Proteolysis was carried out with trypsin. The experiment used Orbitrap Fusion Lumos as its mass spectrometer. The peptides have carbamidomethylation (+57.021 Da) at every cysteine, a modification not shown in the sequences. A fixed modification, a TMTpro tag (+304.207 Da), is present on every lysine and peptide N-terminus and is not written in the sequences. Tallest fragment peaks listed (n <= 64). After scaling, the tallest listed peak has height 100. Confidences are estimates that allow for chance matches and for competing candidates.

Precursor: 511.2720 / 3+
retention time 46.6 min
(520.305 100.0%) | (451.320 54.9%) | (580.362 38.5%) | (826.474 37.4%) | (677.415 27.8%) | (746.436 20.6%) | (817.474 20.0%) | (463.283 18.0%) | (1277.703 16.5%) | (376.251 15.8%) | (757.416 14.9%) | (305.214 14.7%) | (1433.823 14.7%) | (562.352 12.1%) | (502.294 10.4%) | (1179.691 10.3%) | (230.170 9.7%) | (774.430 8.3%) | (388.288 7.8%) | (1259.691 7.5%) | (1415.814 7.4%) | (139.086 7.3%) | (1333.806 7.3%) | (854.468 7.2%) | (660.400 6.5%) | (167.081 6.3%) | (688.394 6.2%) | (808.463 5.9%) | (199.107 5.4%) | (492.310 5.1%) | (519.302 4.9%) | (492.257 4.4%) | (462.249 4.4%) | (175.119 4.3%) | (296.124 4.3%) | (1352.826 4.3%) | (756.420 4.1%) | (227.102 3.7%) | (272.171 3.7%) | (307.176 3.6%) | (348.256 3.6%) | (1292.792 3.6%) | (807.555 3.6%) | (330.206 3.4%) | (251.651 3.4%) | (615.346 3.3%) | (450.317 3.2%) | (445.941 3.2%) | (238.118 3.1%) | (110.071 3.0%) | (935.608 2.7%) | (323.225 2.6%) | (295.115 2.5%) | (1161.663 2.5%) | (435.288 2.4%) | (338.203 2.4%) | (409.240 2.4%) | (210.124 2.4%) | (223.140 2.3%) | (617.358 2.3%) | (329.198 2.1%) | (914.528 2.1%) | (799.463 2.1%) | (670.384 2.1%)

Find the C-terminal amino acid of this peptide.
Lysine, i.e. K.

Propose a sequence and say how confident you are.
ASGPAS[+79.9663]PEK (confidence 0.99)

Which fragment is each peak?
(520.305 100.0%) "b3" | (451.320 54.9%) "y1" | (580.362 38.5%) "y2" | (826.474 37.4%) "?" | (677.415 27.8%) "y3" | (746.436 20.6%) "y4-H3PO4" | (817.474 20.0%) "y5-H3PO4" | (463.283 18.0%) "b2" | (1277.703 16.5%) "?" | (376.251 15.8%) "b1" | (757.416 14.9%) "b6-H3PO4" | (305.214 14.7%) "tag ion" | (1433.823 14.7%) "?" | (562.352 12.1%) "y2-H2O" | (502.294 10.4%) "b3-H2O" | (1179.691 10.3%) "?" | (230.170 9.7%) "?" | (774.430 8.3%) "?" | (388.288 7.8%) "?" | (1259.691 7.5%) "?" | (1415.814 7.4%) "?" | (139.086 7.3%) "?" | (1333.806 7.3%) "?" | (854.468 7.2%) "b7-H3PO4" | (660.400 6.5%) "a5" | (167.081 6.3%) "?" | (688.394 6.2%) "b5" | (808.463 5.9%) "?" | (199.107 5.4%) "internal PE-CO" | (492.310 5.1%) "a3" | (519.302 4.9%) "?" | (492.257 4.4%) "?" | (462.249 4.4%) "?" | (175.119 4.3%) "?" | (296.124 4.3%) "?" | (1352.826 4.3%) "?" | (756.420 4.1%) "?" | (227.102 3.7%) "internal PE" | (272.171 3.7%) "?" | (307.176 3.6%) "?" | (348.256 3.6%) "a1" | (1292.792 3.6%) "?" | (807.555 3.6%) "?" | (330.206 3.4%) "y3-H2O²⁺" | (251.651 3.4%) "?" | (615.346 3.3%) "?" | (450.317 3.2%) "?" | (445.941 3.2%) "?" | (238.118 3.1%) "?" | (110.071 3.0%) "?" | (935.608 2.7%) "?" | (323.225 2.6%) "?" | (295.115 2.5%) "?" | (1161.663 2.5%) "?" | (435.288 2.4%) "a2" | (338.203 2.4%) "?" | (409.240 2.4%) "y5-H3PO4²⁺" | (210.124 2.4%) "?" | (223.140 2.3%) "?" | (617.358 2.3%) "b4" | (329.198 2.1%) "?" | (914.528 2.1%) "y6-H3PO4" | (799.463 2.1%) "?" | (670.384 2.1%) "b5-H2O"

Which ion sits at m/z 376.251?
The annotation at m/z 376.251 is b1, which stands for the first residue (A), charge 1+.